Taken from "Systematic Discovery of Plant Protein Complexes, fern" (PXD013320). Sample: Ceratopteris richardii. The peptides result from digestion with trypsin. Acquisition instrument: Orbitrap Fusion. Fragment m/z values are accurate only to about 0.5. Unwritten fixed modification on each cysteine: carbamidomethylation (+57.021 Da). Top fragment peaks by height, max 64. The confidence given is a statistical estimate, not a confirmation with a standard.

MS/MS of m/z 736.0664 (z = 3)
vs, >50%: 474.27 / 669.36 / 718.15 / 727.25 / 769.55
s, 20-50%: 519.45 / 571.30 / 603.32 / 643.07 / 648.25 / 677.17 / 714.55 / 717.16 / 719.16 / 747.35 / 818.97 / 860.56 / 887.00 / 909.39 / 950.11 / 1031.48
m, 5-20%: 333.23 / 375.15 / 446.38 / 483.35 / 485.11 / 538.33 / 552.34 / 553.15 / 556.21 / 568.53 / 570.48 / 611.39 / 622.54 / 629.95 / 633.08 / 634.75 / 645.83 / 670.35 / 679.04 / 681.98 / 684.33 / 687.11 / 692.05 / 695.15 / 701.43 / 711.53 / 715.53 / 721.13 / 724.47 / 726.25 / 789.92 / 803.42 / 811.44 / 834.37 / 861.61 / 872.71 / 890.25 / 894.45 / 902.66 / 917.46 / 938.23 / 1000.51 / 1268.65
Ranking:
* EVIDIVPPGPELIVSEGESVK	strong
Formula: C99H164N22O34; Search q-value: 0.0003; Precursor neutral mass: 2205.177 Da
Fragment annotation:
- y3, 333.23
- y5, 519.45
- y6, 648.25
- y8, 834.37
- y9^2, 474.27
- y14^2, 721.13
- y15^2, 769.55
- y16^2, 818.97
- b5, 570.48
- b6, 669.36
- b13^2, 687.11
- b5-H2O, 552.34
- b6 isotope, 670.35